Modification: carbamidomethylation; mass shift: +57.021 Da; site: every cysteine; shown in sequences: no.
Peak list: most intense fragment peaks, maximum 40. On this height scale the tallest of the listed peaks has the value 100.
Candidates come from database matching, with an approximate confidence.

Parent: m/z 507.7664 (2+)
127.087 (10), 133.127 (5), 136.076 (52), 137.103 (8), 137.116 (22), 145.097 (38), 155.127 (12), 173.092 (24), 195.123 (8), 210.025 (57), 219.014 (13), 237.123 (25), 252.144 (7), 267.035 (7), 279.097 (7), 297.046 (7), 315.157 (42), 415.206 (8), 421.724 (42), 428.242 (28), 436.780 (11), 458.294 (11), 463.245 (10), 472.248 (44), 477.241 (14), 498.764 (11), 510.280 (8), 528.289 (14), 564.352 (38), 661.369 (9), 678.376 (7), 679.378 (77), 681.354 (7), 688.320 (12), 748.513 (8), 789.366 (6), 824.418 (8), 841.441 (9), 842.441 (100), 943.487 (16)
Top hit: ATYDK(+8.01)LCK(+8.01) (0.99)
Elemental formula: C31[13C]12H71N7[15N]4O14S
Calculated monoisotopic mass: 1013.5187 Da
Precursor mass error: -0.4 ppm
Matched intensity: 71%
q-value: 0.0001
Precursor neutral mass: 1013.518 Da
Peaks accounted for:
127.087 10 unassigned
133.127 5 unassigned
136.076 52 immonium Y
137.103 8 unassigned
137.116 22 y1-H2O
145.097 38 a2
155.127 12 y1
173.092 24 b2
195.123 8 unassigned
210.025 57 unassigned
219.014 13 unassigned
237.123 25 unassigned
252.144 7 DK(+8.01) internal
267.035 7 unassigned
279.097 7 YD internal
297.046 7 unassigned
315.157 42 y2
415.206 8 YDK(+8.01) internal
421.724 42 y6(2+)
428.242 28 y3
436.780 11 unassigned
458.294 11 unassigned
463.245 10 y7-H2O(2+)
472.248 44 y7(2+)
477.241 14 unassigned
498.764 11 precursor-H2O(2+)
510.280 8 unassigned
528.289 14 YDK(+8.01)L internal
564.352 38 y4
661.369 9 y5-H2O
678.376 7 unassigned
679.378 77 y5
681.354 7 unassigned
688.320 12 unassigned
748.513 8 unassigned
789.366 6 unassigned
824.418 8 unassigned
841.441 9 unassigned
842.441 100 y6
943.487 16 y7

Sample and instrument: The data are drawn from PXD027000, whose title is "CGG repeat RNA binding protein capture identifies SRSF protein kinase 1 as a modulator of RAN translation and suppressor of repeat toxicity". Taxon: Homo sapiens. Conditions of this sample: strain: HEK293T; material: cells; extract: FLAG pull-down of PP7-tagged RNA. Digestion of the proteins employed trypsin. Note that the data were acquired on Orbitrap Fusion with HCD fragmentation.